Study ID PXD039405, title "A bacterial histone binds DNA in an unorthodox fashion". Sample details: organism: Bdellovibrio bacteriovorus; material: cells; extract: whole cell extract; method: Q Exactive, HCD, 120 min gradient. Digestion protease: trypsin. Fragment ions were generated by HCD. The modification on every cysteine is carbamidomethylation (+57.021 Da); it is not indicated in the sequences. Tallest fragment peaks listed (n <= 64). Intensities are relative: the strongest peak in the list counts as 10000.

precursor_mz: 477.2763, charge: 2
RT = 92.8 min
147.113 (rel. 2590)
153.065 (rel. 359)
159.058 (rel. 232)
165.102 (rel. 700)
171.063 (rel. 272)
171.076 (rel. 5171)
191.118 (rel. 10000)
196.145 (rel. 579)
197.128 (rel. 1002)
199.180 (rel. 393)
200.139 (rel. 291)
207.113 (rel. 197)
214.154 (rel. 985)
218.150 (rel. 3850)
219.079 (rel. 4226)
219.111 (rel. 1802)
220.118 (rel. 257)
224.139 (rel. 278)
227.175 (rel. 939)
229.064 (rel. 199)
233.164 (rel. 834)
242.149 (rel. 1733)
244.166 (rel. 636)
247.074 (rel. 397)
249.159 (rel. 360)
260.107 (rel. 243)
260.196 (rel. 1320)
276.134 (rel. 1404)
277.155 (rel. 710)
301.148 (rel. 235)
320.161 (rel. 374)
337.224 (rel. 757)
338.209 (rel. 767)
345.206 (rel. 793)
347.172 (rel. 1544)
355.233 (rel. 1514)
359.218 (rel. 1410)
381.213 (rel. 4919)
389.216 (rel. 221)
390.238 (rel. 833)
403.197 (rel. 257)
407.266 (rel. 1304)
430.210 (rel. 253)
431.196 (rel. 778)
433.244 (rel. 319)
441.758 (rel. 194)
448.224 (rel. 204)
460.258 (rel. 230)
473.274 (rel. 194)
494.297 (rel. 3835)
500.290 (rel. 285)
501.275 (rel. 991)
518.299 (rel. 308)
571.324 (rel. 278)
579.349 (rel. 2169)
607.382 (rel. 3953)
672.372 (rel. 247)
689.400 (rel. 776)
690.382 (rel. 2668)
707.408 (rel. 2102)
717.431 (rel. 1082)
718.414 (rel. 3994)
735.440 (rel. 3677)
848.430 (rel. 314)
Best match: AFQILYAK 99%
Modifications: none; Chemical formula: C47H72N10O11; Calculated monoisotopic mass: 952.5382 Da; Cleavages seen: 7 of 7; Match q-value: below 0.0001; Species: Bdellovibrio bacteriovorus; Observed mass: 952.538 Da; Stretches of unproven order: none
Fragment ions: y1 147.113; a2 191.118; int(IL-CO) 199.180; y2-H2O 200.139; int(QI-CO) 214.154; y2 218.150; b2 219.111; b2 iso1 220.118; int(IL) 227.175; int(QI) 242.149; int(LY-CO) 249.159; int(FQ) 276.134; int(LY) 277.155; b3 347.172; int(QIL) 355.233; y3 381.213; int(FQI) 389.216; int(ILY) 390.238; y7-NH3^2 433.244; y7^2 441.758; b4 460.258; y4 494.297; int(QILY) 518.299; y5 607.382; y6-NH3 718.414; y6 735.440